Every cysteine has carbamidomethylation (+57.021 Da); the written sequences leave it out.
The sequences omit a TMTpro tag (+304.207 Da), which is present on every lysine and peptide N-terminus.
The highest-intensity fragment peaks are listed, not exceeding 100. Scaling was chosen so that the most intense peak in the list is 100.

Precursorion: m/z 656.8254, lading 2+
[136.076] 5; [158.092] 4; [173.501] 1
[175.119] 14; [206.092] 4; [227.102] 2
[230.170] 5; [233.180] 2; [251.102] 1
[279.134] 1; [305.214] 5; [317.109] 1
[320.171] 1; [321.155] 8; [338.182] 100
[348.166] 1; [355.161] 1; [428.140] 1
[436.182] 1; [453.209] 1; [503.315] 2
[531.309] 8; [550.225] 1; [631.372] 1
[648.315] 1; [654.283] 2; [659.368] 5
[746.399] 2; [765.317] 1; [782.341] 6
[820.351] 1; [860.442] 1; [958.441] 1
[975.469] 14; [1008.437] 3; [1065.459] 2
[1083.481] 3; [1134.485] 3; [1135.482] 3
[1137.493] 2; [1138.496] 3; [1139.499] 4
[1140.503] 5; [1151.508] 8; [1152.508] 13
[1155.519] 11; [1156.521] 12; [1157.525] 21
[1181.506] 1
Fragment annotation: [(136.08, "imm Y"), (158.09, "y1-NH3+"), (175.12, "y1+"), (305.21, "tag ion"), (317.11, "int. SND"), (320.17, "y2-H2O+"), (321.16, "y2-NH3+"), (338.18, "y2+"), (436.18, "y3-NH3+"), (453.21, "y3+"), (503.32, "a2+"), (531.31, "b2+"), (550.23, "y4-NH3+"), (631.37, "a3+"), (648.32, "precursor-NH3++"), (654.28, "y5+"), (659.37, "b3+"), (746.40, "b4+"), (765.32, "y6-NH3+"), (782.34, "y6+"), (860.44, "b5+"), (958.44, "b6-NH3+"), (975.47, "b6+")]
Sequence: PEQSNDYR
Confidence: 0.99
Modifications: only the fixed ones
Precursor error: -1.3 ppm
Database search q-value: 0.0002
Order not fixed by the main ion series: P1-E2

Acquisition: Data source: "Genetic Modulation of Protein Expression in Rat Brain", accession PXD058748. The biological source of the sample is Rattus norvegicus. Sample conditions: material: whole brain. Proteolysis was carried out with trypsin. Which instrument and fragmentation? Orbitrap Fusion and HCD.